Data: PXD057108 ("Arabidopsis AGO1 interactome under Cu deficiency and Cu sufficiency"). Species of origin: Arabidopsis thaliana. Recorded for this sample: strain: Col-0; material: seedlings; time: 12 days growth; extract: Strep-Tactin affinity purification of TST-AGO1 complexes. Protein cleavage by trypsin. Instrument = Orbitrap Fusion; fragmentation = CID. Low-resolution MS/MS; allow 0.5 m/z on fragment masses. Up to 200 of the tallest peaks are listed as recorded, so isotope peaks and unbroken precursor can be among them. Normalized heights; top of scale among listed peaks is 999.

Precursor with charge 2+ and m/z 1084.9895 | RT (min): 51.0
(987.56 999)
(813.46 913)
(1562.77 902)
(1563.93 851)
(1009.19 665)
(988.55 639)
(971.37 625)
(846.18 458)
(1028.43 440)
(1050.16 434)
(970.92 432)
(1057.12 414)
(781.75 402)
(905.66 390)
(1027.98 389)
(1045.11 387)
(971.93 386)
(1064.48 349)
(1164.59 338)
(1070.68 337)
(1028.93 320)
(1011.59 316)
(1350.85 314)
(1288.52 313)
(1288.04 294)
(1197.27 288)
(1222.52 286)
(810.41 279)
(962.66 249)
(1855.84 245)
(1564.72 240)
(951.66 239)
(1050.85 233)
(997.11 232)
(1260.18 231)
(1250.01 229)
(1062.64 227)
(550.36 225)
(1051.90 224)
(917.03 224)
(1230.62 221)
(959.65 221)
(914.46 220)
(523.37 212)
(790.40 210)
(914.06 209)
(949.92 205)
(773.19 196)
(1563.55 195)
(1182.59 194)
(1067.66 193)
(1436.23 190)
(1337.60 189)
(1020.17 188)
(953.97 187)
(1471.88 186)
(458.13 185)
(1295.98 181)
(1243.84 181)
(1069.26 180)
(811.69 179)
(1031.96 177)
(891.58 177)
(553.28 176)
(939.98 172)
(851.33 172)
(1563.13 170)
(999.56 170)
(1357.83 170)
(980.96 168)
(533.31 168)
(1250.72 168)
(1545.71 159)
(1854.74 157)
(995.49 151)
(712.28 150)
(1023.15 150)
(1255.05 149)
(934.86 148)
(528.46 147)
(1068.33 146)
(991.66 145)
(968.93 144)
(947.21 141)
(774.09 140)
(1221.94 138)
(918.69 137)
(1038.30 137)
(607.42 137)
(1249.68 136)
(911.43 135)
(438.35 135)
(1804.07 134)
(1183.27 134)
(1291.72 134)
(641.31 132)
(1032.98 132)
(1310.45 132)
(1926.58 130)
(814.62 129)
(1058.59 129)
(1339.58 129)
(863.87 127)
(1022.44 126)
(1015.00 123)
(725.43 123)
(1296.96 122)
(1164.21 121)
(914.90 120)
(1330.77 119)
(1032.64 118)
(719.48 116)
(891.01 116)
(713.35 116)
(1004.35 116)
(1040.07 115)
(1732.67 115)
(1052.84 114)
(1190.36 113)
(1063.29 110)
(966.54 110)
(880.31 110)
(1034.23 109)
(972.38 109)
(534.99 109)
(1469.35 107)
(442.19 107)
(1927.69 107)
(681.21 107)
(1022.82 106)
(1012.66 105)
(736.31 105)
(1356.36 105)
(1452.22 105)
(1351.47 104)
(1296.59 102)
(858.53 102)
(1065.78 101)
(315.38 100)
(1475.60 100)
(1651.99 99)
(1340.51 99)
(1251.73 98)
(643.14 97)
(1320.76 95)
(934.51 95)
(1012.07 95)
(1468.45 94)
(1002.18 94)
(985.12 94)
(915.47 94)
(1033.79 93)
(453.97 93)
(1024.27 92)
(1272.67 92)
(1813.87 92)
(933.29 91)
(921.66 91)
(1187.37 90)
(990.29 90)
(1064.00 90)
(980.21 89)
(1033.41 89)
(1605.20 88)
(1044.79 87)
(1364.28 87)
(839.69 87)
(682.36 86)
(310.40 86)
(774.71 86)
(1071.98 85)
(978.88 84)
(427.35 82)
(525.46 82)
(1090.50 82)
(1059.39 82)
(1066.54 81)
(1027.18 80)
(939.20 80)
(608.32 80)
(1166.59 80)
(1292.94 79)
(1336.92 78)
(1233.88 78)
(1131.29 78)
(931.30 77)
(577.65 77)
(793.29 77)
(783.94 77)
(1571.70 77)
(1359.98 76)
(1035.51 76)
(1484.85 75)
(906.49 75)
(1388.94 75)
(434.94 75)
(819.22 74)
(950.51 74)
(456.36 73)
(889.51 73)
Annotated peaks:
* 813.46 = y7+
* 1562.77 = y13+
* 846.18 = y14++
* 781.75 = y13++
* 1854.74 = b15+
* 607.42 = b5+
* 814.62 = y7+ isotope
* 315.38 = y3+
* 934.51 = b8+
Matches:
1. SFDEQPETYVC[+57.0215]PQC[+57.0215]IAPK (very likely, 85%)
Modified residues: carbamidomethylation on C11 and carbamidomethylation on C14 | Formula: C94H141N23O32S2 | Precursor error: +4.1 ppm | Share of listed intensity explained: 9% | Cleavages seen: 5 of 17 | Protein match: (thale cress) hypothetical protein (AXX17_At5g16810, A0A178UM81) | Location: 211-228 | Measured neutral mass: 2167.964 Da